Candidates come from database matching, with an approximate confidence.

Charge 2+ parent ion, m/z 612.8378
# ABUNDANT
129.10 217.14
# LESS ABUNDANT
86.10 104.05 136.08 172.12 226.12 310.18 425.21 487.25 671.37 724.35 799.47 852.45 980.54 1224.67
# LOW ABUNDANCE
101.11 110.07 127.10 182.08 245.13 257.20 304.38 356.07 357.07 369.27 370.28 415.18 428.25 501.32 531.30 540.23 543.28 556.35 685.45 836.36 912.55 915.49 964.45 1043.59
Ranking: {"MIKKIADDKY": "99%"}
Modified residues: none
Monoisotopic mass: 1223.6584 Da
Precursor mass error: +2.2 ppm
Explained intensity: 52%
Bond coverage: 7 of 9
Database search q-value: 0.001
Protein match: Endoplasmin (HSP90B1, P14625)
Protein positions: 471-480
Species: Homo sapiens
Neutral mass: 1223.661 Da
Peak identities: 86.10 [imm. L/I] | 101.11 [imm. K] | 104.05 [imm. M] | 136.08 [imm. Y] | 182.08 [y1] | 217.14 [a2] | 245.13 [b2] | 257.20 [internal KK] | 310.18 [y2] | 370.28 [internal IKK] | 415.18 [internal IADD] | 425.21 [y3] | 428.25 [internal KIAD] | 501.32 [b4] | 540.23 [y4] | 685.45 [b6] | 724.35 [y6] | 852.45 [y7] | 915.49 [b8] | 980.54 [y8] | 1043.59 [b9] | 1224.67 [p]

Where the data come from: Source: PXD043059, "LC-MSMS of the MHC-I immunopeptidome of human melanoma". organism=Homo sapiens. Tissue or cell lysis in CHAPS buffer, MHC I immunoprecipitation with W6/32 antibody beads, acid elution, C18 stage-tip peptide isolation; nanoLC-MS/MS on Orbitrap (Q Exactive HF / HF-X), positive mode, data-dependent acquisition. Sample details: extract: MHC class I immunoprecipitated peptides. The samples were not digested with a protease.